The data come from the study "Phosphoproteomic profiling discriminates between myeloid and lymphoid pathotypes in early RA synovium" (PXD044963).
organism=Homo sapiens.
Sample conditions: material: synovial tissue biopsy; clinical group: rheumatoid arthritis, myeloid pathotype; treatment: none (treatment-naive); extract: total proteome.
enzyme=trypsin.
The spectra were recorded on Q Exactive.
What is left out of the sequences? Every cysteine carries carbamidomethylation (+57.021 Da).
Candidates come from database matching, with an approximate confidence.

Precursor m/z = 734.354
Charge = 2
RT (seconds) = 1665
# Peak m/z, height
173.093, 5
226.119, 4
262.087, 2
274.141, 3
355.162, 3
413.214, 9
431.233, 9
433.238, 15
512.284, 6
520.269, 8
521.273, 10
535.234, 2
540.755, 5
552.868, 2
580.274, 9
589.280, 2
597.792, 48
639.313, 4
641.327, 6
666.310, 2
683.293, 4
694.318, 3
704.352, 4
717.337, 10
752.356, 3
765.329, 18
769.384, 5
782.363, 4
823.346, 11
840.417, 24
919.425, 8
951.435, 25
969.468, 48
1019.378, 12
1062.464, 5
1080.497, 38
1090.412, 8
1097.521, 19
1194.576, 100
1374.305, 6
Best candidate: TATPQQ[+0.9840]AQEVHEK (prob. 98%)
Formula: C61H98N18O24
Calculated mass: 1466.7001 Da
Backbone bonds with an ion: 9 of 12
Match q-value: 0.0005
From protein: Triosephosphate isomerase (TPI1, P60174)
Protein positions: 176-188
Organism: Homo sapiens
Precursor neutral mass: 1466.693 Da
Marked peaks: 1194.576 (y10), 969.468 (y8), 597.792 (y10 2+), 1080.497 (y9-NH3), 840.417 (y7), 1097.521 (y9), 413.214 (y3), 512.284 (y4), 641.327 (y5), 769.384 (y6), 540.755 (y9-NH3 2+), 173.093 (b2), 226.119 (PQ internal), 639.313 (y11-H2O 2+), 752.356 (y6-NH3), 355.162 (PQQ[+0.9840] internal), 274.141 (b3), 589.280 (y10-NH3 2+)